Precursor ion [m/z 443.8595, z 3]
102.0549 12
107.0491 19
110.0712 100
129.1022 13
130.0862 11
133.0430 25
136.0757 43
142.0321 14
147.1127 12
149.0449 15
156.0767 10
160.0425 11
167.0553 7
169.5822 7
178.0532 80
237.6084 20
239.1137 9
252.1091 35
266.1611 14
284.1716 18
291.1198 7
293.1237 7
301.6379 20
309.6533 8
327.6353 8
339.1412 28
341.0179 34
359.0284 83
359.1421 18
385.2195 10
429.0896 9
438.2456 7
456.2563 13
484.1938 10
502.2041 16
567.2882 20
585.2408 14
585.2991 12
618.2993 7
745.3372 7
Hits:
#1 HNSYT(-18.01)C(+57.02)EATHK (confidence 0.90)
Share of listed intensity explained: 53% | Cleavages seen: 9 of 10 | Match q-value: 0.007
Peak assignments:
m/z 102.0549: Imm-E
m/z 110.0712: Imm-H
m/z 129.1022: y1-H2O
m/z 130.0862: y1-NH3
m/z 133.0430: Imm-C(cam)
m/z 136.0757: Imm-Y
m/z 147.1127: y1
m/z 239.1137: TH internal
m/z 252.1091: b2
m/z 266.1611: y2-H2O
m/z 284.1716: y2
m/z 293.1237: b5++
m/z 339.1412: b3
m/z 385.2195: y3
m/z 438.2456: y4-H2O
m/z 456.2563: y4
m/z 484.1938: b4-H2O
m/z 502.2041: b4
m/z 567.2882: y5-H2O
m/z 585.2408: b5
m/z 585.2991: y5

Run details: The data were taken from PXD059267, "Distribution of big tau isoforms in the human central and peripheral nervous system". The sample was obtained from Homo sapiens. The study maps the distribution of big tau, a longer tau isoform containing exon 4a-long of MAPT, across human central and peripheral nervous tissues by mass spectrometry. These runs analyse tryptic digests of human spinal cord, sciatic nerve and brain tissue to confirm the big tau sequence. Proteins were proteolysed with trypsin. The fragmentation method was HCD, and the measurements were made on Orbitrap Exploris 480.